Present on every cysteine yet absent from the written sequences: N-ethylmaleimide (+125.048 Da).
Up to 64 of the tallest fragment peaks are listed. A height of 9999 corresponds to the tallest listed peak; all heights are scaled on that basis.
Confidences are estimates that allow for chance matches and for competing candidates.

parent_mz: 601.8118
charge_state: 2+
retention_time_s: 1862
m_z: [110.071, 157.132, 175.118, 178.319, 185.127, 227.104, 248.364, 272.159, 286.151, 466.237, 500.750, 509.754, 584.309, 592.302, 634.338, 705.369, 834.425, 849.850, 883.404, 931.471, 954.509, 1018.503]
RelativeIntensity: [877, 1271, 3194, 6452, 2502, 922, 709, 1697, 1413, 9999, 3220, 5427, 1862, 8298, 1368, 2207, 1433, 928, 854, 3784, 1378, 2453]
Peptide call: IASPEAM[Oxidation]QAIR
Confidence: 0.99
Molecular formula: C50H87N15O17S | Precursor error: -2.9 ppm | Backbone bonds with an ion: 6 of 10
What each peak is: {"a2+": 157.132, "y1+": 175.118, "b2+": 185.127, "PE internal": 227.104, "b3+": 272.159, "y8++": 466.237, "y9-H2O++": 500.750, "y9++": 509.754, "y5+": 634.338, "y6+": 705.369, "y7+": 834.425, "y8+": 931.471, "y9+": 1018.503}

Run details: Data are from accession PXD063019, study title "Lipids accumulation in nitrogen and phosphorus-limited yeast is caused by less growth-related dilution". Organisms in this study: Yarrowia lipolytica and Rhodotorula toruloides. The proteins underwent trypsin digestion. Method used for fragmentation: HCD.